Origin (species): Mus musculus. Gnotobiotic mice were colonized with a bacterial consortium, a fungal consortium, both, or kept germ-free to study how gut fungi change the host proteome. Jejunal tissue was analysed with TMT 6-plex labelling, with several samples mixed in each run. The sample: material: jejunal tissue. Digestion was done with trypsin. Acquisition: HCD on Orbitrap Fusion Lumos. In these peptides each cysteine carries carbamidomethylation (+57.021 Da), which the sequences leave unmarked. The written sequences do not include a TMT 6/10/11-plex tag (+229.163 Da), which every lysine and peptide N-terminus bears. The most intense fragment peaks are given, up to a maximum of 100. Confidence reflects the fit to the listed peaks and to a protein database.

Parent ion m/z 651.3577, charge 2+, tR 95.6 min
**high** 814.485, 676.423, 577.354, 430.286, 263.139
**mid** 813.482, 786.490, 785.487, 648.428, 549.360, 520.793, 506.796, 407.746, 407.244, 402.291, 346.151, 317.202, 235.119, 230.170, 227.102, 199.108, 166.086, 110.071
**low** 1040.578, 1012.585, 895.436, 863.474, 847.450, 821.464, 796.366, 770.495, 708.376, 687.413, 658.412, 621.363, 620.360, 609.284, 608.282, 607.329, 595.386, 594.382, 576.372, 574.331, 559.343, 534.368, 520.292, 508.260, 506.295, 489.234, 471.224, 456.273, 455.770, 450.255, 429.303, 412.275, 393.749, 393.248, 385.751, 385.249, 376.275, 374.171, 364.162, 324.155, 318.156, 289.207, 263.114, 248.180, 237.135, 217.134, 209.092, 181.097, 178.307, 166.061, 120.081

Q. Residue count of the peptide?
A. Residues: 9.

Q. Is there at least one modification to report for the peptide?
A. No reportable modification.

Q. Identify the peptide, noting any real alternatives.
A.
* SIFVHPEPF (confidence 0.99)

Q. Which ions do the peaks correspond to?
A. {"y1": 166.086, "y2": 263.139, "y4": 489.234, "b1": 317.202, "b2": 430.286, "b3": 577.354, "b4": 676.423, "b5": 813.482, "b5++": 407.244, "b6++": 455.770, "b7++": 520.292, "y3-H2O": 374.171, "y4-H2O": 471.224, "y5-H2O": 608.282, "b2-H2O": 412.275, "b3-H2O": 559.343, "b4-H2O": 658.412, "a1": 289.207, "a2": 402.291, "a3": 549.360, "a4": 648.428, "a5": 785.487, "int(PE-CO)": 199.108, "int(PE-H2O)": 209.092, "int(PE)": 227.102, "int(HP)": 235.119, "int(VH)": 237.135, "int(PEP)": 324.155, "int(HPE-H2O)": 346.151, "int(HPE)": 364.162, "imm(H)": 110.071, "imm(F)": 120.081, "tag ion": 230.170}

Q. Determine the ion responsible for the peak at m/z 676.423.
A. m/z 676.423 represents b4, namely the first 4 residues (SIFV), charge 1+.

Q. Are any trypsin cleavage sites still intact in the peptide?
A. No missed sites.

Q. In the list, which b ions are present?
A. b1, b2, b3, b4, b5, b6 and b7.